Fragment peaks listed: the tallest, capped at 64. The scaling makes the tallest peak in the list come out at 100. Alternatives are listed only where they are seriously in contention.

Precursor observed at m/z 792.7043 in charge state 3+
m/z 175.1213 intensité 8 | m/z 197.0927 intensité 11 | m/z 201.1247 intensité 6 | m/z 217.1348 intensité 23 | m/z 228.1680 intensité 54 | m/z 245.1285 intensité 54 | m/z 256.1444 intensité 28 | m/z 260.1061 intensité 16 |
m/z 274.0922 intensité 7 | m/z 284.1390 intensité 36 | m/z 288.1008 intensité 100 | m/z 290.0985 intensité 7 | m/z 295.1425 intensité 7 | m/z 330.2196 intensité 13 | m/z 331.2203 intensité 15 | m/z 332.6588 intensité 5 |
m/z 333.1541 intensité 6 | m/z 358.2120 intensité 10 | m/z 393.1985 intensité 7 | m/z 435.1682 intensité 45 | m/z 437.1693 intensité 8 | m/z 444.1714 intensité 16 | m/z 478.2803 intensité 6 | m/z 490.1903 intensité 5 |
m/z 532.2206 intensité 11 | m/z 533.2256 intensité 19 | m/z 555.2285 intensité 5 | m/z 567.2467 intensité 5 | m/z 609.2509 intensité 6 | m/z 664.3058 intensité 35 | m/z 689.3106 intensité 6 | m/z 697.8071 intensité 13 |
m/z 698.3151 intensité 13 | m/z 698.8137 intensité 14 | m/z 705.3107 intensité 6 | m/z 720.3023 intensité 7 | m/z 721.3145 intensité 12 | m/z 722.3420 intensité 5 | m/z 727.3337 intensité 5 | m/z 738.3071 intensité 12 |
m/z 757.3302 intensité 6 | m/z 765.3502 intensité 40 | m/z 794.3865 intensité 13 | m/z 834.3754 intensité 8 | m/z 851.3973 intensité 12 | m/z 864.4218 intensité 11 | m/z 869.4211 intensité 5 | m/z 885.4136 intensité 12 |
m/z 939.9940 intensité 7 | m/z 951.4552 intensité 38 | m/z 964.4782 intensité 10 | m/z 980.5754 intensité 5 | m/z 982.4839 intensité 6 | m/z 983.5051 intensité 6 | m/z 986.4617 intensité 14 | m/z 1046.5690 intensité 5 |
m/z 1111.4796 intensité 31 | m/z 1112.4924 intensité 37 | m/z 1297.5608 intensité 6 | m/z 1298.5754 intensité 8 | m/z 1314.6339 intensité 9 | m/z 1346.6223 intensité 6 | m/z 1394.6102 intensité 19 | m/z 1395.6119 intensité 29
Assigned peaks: 765.3502 y6, 951.4552 y8, 1112.4924 y9 M+1, 664.3058 y5, 1111.4796 y9, 1395.6119 y11 M+1, 1394.6102 y11, 444.1714 b5-H2O, 698.8137 y11++ M+2, 698.3151 y11++ M+1, 697.8071 y11++, 738.3071 b7-H2O, 851.3973 b8-H2O, 864.4218 y7, 964.4782 b9-H2O, 1298.5754 y10 M+1, 175.1213 y1, 609.2509 b6, 982.4839 b9, 1297.5608 y10, 567.2467 y4, 490.1903 int(PNYD), 332.6588 y5++
Match: TTDGSFFLIPWC[Carbamidomethyl]SVTPNYDR
Posterior probability: 0.99
Modifications: carbamidomethylation on C12
Formula: C108H154N26O33S
Theoretical neutral mass: 2375.0892 Da
Error: +0.8 ppm
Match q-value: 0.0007
Precursor neutral mass: 2375.091 Da
Specificity: one end was not made by the enzyme
Residues the ladder does not order: T1-F6, F7-I9, N17-D19

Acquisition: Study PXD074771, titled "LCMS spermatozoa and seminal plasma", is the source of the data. This one is from Equus caballus. Sample details: material: seminal plasma. Digested with trypsin. Instrument = Q Exactive HF; fragmentation = HCD.